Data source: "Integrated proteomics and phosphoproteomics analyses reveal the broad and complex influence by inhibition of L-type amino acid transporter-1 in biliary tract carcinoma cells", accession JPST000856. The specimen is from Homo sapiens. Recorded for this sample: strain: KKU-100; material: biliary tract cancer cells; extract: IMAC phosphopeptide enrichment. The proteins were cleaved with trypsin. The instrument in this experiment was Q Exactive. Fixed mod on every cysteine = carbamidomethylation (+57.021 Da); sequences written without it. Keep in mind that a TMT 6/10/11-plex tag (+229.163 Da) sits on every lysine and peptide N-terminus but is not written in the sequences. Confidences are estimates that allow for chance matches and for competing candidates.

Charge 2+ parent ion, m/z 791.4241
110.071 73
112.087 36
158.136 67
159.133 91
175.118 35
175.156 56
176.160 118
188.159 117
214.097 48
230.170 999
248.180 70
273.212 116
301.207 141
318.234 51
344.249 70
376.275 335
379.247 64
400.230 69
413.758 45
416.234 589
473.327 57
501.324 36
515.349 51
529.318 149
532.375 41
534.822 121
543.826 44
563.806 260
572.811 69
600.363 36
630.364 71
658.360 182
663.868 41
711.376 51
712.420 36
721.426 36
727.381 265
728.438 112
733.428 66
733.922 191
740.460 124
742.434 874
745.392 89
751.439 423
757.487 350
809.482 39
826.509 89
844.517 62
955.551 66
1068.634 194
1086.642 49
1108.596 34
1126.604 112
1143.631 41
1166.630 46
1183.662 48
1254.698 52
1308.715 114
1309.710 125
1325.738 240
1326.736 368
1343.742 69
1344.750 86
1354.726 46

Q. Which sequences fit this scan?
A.
  ADLES(+79.97)PQRK: 99%

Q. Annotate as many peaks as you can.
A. 376.275 -> y1, 532.375 -> y2, 757.487 -> y4, 379.247 -> y4 2+, 301.207 -> b1, 416.234 -> b2, 529.318 -> b3, 658.360 -> b4, 515.349 -> y2-NH3, 740.460 -> y4-NH3, 826.509 -> y5-H3PO4, 413.758 -> y5-H3PO4 2+, 955.551 -> y6-H3PO4, 1068.634 -> y7-H3PO4, 534.822 -> y7-H3PO4 2+, 1183.662 -> y8-H3PO4, 727.381 -> b5-H3PO4, 1108.596 -> b8-H3PO4, 273.212 -> a1, 501.324 -> a3, 630.364 -> a4, 742.434 -> parent-H3PO4 2+, 112.087 -> immonium R-NH3, 230.170 -> tag ion